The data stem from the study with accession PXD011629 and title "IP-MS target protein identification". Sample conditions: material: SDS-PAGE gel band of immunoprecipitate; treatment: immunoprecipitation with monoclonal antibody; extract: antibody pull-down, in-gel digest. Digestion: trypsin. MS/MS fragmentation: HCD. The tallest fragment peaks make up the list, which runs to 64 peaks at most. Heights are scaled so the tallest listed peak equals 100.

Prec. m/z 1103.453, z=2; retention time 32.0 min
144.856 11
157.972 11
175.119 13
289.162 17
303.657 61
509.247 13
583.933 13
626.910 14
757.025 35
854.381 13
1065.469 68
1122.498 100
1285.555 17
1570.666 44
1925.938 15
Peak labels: {"175.119": "y1 +R", "289.162": "y3 +GG", "509.247": "y5 +GY", "854.381": "y10", "1065.469": "y13 +PGG", "1122.498": "y14 +G", "1285.555": "y15 +Y", "1570.666": "y19"}
Interpretation: NM[Oxidation]GGPYGGGNYGPGGSGGSGGYGGR, 0.90
Modified residues: oxidation on M2
Molecular formula: C90H128N30O34S
Calculated mass: 2204.8930 Da
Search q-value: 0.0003
Source protein: Heterogeneous nuclear ribonucleoproteins A2/B1 (HNRNPA2B1, P22626)
Position in protein: 326-350
Protein's organism: Homo sapiens
Order not fixed by the main ion series: N1-Y6, G7-N10, P13-G15, S16-G20, G21-Y22